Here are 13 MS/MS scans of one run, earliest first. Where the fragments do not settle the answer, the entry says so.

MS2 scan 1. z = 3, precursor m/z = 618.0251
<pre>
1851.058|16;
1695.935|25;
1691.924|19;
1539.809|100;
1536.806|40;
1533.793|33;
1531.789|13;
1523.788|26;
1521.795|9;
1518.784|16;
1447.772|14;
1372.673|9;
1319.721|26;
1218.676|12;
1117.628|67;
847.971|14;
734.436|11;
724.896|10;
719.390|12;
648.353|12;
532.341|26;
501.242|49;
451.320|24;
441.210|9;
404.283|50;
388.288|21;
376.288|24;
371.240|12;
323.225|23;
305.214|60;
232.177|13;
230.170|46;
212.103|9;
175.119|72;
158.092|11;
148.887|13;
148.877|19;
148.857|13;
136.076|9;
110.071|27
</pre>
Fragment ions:
158.09,y1-NH3+
175.12,y1+
212.10,int. PGG
305.21,cleaved tag
376.29,a1+
404.28,b1+
501.24,y5+
532.34,b2+
734.44,b4+
1117.63,y8+
1218.68,y9+
1319.72,y10+
1447.77,y11+
1851.06,parent+
Call: (tmtpro)-VQTTPSK(tmtpro)PGGDR isolated at M+1
Confidence in the match: high, 99%
Theoretical neutral mass: 1850.0507 Da
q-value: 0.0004

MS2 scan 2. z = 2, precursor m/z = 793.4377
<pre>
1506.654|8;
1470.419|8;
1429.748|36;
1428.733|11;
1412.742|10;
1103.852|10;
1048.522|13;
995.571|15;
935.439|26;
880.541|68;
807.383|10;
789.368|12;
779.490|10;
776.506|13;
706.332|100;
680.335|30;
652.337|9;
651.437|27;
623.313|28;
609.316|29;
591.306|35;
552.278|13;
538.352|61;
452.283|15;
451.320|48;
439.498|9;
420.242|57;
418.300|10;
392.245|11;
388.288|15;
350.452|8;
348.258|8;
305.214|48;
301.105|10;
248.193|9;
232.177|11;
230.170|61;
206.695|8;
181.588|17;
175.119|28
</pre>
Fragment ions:
305.21,cleaved tag
392.25,a1+
420.24,b1+
451.32,y1+
538.35,y2+
591.31,b3+
651.44,y3+
706.33,b4+
779.49,y4+
789.37,b5-H2O+
807.38,b5+
880.54,y5+
935.44,b6+
995.57,y6+
1048.52,b7+
Call: (tmtpro)-DGNN(deam)TQLSK(tmtpro)
Confidence in the match: high, 99%
Theoretical neutral mass: 1584.8604 Da
Error: +0.3 ppm
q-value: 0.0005

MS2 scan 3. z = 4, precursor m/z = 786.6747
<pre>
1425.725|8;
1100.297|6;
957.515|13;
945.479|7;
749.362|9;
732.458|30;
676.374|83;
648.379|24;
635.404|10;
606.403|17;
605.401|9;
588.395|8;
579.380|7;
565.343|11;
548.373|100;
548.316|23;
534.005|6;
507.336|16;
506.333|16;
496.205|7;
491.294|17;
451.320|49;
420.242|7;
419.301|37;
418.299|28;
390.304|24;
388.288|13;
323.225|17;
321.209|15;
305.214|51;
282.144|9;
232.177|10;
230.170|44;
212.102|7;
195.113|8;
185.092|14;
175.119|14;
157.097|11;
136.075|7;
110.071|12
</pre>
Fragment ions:
157.10,int. PS-CO
185.09,int. PS
195.11,int. PP
212.10,int. PN
282.14,int. PPS
305.21,cleaved tag
451.32,y1+
491.29,b1+
496.21,int. PPDAD
548.32,b2+
548.37,y2+
635.40,y3+
648.38,a3+
676.37,b3+
732.46,y4+
957.52,b6+
1425.73,y11-NH3+
Call: (tmtpro)-WGQPPSPTPVPRPPDADPNTPSPK(tmtpro)
Confidence in the match: fairly high, 90%
Theoretical neutral mass: 3142.6697 Da
Error: +0.0 ppm
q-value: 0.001

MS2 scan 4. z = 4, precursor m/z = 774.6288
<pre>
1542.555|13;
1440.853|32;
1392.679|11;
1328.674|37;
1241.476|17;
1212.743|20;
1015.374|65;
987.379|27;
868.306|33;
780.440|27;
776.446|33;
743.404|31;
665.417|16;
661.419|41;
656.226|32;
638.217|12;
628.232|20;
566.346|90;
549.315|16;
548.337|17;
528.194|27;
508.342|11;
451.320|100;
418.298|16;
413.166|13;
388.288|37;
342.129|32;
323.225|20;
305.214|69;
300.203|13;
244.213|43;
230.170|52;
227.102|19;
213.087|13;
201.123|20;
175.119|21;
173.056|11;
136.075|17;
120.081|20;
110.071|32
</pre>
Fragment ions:
110.07,immonium H
120.08,immonium F
173.06,b2+
213.09,int. PD
227.10,int. PE
305.21,cleaved tag
342.13,int. PED
413.17,int. PEDA
451.32,y1+
528.19,int. PEDAD
548.34,y2-H2O+
549.32,y2-NH3+
566.35,y2+
628.23,a7+
638.22,b7-H2O+
656.23,b7+
661.42,int. DLK(tmtpro)
665.42,y3+
743.40,y14+++
776.45,int. DLK(tmtpro)D
780.44,y4+
868.31,b9+
987.38,a10+
1015.37,b10+
1212.74,y5+
1241.48,b12+
1440.85,y7+
1542.56,b15+
Call: DGSGDSHPDFPEDADIDLK(tmtpro)DVDK(tmtpro)
Confidence in the match: high, 99%
Theoretical neutral mass: 3094.4864 Da
Error: -0.1 ppm
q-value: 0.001

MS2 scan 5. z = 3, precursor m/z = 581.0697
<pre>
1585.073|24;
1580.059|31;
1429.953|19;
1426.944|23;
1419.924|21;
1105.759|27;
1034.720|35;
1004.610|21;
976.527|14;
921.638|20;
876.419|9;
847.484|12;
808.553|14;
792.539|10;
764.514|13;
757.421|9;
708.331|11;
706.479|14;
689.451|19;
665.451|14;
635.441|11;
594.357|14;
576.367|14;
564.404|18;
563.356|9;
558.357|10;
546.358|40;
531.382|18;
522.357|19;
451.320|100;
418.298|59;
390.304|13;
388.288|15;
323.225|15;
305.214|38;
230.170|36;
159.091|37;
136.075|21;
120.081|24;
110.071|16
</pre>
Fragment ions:
305.21,cleaved tag
451.32,y1+
522.36,y2+
635.44,y3+
689.45,y4-NH3+
706.48,y4+
808.55,b2+
921.64,b3+
1034.72,b4+
1105.76,b5+
Call: (tmtpro)-K(tmtpro)ALLALAK(tmtpro) isolated at M+1
Confidence in the match: high, 99%
Theoretical neutral mass: 1739.1855 Da
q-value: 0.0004

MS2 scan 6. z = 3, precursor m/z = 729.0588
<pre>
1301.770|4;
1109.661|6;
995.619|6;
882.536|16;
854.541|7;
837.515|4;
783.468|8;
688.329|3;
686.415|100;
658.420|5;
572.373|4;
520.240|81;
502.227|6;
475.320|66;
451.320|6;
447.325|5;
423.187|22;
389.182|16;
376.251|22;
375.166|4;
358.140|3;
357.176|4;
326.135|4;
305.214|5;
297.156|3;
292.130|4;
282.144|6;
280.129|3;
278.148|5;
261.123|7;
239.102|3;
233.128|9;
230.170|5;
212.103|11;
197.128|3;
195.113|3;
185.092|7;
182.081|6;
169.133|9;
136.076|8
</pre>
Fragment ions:
136.08,immonium Y
169.13,int. VP-CO
182.08,y1+
185.09,int. PS
195.11,int. PP
197.13,int. VP
212.10,int. PN
233.13,int. PY-CO
239.10,y2+
261.12,int. PY
282.14,int. PPS
292.13,int. YQ
297.16,int. QPA
305.21,cleaved tag
326.14,y3+
375.17,int. NPY
376.25,b1+
389.18,int. PYQ
423.19,y4+
447.33,a2+
475.32,b2+
502.23,y5-H2O+
520.24,y5+
572.37,b3+
658.42,a4+
686.42,b4+
688.33,y7+
783.47,b5+
854.54,a6+
882.54,b6+
995.62,b7+
1109.66,b8+
Call: (tmtpro)-AVPNPVINPYQPAPPSGY
Confidence in the match: high, 99%
Theoretical neutral mass: 2184.1540 Da
Error: +0.3 ppm
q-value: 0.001

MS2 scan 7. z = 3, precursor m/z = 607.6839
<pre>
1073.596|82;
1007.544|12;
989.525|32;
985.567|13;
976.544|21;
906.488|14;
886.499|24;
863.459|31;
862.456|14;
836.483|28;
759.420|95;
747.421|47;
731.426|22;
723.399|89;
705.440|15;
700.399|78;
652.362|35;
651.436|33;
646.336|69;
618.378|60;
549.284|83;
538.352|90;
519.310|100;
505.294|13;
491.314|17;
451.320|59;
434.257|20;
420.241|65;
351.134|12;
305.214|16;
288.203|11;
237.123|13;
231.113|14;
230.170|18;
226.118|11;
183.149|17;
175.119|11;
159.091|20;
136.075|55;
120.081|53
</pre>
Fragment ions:
120.08,immonium F
175.12,y1+
288.20,y2+
305.21,cleaved tag
434.26,b1+
505.29,b2+
652.36,b3+
700.40,y6+
723.40,b4+
836.48,b5+
886.50,y8+
985.57,y9+
Call: (tmtpro)-EAFAIVSVPVSEIR
Confidence in the match: fairly high, 95%
Theoretical neutral mass: 1820.0368 Da
Error: -3.8 ppm
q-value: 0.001
Apparently also in the isolation window: (tmtpro)-EDPIFTYLSK(tmtpro)/3 at m/z 607.68, with y1+ 451.32, y2+ 538.35, b2+ 549.28, b3+ 646.34, y3+ 651.44, b4+ 759.42, b5+ 906.49

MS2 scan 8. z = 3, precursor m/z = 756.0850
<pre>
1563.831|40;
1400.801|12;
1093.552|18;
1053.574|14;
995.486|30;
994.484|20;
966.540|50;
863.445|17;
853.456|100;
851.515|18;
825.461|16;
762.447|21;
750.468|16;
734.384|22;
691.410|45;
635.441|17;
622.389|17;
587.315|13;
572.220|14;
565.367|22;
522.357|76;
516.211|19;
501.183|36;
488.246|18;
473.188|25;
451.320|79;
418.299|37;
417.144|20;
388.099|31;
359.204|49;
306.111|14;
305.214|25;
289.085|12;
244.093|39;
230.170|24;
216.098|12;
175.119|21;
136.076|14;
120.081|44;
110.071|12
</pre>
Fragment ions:
120.08,immonium F
216.10,int. SQ
305.21,cleaved tag
418.30,b1+
451.32,y1+
522.36,y2+
565.37,b2+
622.39,b3+
635.44,y3+
750.47,y4+
825.46,a5+
851.52,y5+
853.46,b5+
966.54,b6+
1053.57,b7+
Call: (tmtpro)-LFGC(cam)AISQSFTDIAK(tmtpro)
Confidence in the match: high, 99%
Theoretical neutral mass: 2265.2324 Da
Error: +0.3 ppm
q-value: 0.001

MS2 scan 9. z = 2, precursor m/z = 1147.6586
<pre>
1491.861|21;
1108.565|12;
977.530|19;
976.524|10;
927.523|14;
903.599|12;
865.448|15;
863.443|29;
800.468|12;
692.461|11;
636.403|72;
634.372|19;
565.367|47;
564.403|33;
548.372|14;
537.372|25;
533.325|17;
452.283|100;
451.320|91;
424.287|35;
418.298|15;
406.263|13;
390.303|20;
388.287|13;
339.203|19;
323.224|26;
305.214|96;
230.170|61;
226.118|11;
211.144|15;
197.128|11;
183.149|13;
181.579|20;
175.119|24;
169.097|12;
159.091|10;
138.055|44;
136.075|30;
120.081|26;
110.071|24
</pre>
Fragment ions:
120.08,immonium F
136.08,immonium Y
183.15,int. PL-CO
211.14,int. PL
305.21,cleaved tag
339.20,int. PLQ
424.29,a1+
451.32,y1+
452.28,b1+
537.37,a2+
564.40,y2+
565.37,b2+
636.40,b3+
692.46,y3+
927.52,b5+
Call: (tmtpro)-FIAYQFTDTPLQIK(tmtpro) isolated at M+1
Confidence in the match: high, 99%
Theoretical neutral mass: 2292.3015 Da
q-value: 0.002

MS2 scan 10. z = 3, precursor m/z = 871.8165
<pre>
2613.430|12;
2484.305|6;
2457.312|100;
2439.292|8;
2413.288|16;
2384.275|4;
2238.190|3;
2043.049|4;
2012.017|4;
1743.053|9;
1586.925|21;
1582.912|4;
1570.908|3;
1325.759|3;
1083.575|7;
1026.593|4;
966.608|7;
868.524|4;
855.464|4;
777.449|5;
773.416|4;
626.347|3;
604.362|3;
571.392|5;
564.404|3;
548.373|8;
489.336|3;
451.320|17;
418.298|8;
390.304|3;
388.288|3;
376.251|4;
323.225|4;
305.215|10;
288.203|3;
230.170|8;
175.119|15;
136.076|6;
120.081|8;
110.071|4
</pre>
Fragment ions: no ion series assigned
Call: unknown

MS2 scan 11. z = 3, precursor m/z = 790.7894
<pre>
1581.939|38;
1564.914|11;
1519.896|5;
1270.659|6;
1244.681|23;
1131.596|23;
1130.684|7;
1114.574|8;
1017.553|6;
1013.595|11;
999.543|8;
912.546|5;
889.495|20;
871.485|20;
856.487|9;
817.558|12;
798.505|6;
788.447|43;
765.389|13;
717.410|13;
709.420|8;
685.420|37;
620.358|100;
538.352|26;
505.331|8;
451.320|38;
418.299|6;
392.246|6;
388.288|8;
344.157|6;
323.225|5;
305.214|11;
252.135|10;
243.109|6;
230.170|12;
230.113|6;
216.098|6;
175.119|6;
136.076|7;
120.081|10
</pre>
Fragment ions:
120.08,immonium F
216.10,int. TN
230.11,int. TQ
243.11,int. QN
305.21,cleaved tag
344.16,int. TQN
392.25,b1+
451.32,y1+
505.33,b2+
538.35,y2+
620.36,b3+
685.42,y3+
717.41,b4+
788.45,b5+
798.51,y4+
871.49,b6-H2O+
889.50,b6+
912.55,y5+
999.54,b7-H2O+
1013.60,y6+
1017.55,b7+
1114.57,b8-NH3+
1131.60,b8+
1244.68,b9+
1564.91,y11-H2O+
Call: (tmtpro)-SLDPATQNLITNIFSK(tmtpro)
Confidence in the match: high, 99%
Theoretical neutral mass: 2369.3452 Da
Error: +0.5 ppm
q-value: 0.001

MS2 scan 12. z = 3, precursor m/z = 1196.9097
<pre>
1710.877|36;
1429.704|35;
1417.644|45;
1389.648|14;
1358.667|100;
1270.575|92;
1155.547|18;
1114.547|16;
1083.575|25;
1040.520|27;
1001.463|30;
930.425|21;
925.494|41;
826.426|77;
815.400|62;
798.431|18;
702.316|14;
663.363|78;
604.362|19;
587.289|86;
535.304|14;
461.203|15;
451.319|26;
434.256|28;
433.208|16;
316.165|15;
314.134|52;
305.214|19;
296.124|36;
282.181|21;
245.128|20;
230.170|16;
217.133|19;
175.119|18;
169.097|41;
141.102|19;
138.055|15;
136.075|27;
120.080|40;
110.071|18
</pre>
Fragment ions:
110.07,immonium H
120.08,immonium F
136.08,immonium Y
141.10,int. PA-CO
169.10,int. PA
175.12,y1+
217.13,int. FP-CO
245.13,int. FP
282.18,int. PAI
296.12,int. PTD-H2O
305.21,cleaved tag
314.13,int. PTD
316.17,int. FPA
434.26,b1+
461.20,int. DFPT
535.30,b2+
587.29,y5+
663.36,b3+
702.32,y6+
798.43,a4+
815.40,y7+
826.43,b4+
925.49,b5+
930.43,y8+
1001.46,y9+
1040.52,b6+
1114.55,y10+
1155.55,b7+
1270.58,b8+
1358.67,y12+
1389.65,a9+
1417.64,b9+
1429.70,y13+
1710.88,y16+
Call: (tmtpro)-ETQYVDDDFPTDFPAIAPFLADIDTSHSR isolated at M+1
Confidence in the match: high, 99%
Theoretical neutral mass: 3586.7065 Da
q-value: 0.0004

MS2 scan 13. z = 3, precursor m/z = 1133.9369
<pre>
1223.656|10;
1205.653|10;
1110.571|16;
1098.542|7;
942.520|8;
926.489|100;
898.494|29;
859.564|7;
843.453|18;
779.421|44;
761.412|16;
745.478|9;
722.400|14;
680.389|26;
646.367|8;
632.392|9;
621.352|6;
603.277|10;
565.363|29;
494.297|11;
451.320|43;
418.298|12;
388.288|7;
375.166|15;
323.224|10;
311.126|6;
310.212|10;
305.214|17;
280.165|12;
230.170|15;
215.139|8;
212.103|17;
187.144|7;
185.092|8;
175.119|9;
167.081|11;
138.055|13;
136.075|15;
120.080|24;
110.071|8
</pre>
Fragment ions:
120.08,immonium F
136.08,immonium Y
167.08,int. PS-H2O
185.09,int. PS
187.14,int. IT-CO
212.10,int. PN
215.14,int. IT
305.21,cleaved tag
375.17,int. PNY
451.32,y1+
565.36,y2+
603.28,int. PNYLD
621.35,b3+
680.39,y3+
722.40,b4+
761.41,b5-H2O+
779.42,b5+
843.45,y4+
898.49,a6+
926.49,b6+
942.52,y5+
1110.57,b8+
1205.65,b9-H2O+
1223.66,b9+
Call: (tmtpro)-SQTTGFPSLITIFSAPNYLDVYN(deam)NK(tmtpro)
Confidence in the match: fairly high, 85%
Alternative assignments: (tmtpro)-SQTTGFPSLITIFSAPNYLDVYNN(deam)K(tmtpro) - very low, 5%
These differ only in where the modification sits.
Theoretical neutral mass: 3398.7895 Da
Error: -0.2 ppm
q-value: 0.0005

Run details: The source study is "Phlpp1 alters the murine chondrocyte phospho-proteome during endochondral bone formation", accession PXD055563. Organism: Mus musculus. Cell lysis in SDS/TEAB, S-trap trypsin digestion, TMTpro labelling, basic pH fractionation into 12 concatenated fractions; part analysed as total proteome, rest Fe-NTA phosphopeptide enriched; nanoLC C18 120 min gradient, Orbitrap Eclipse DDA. Recorded for this sample: material: chondrocytes; extract: total protein (unenriched); fraction: 08. Proteins were subjected to digestion with trypsin.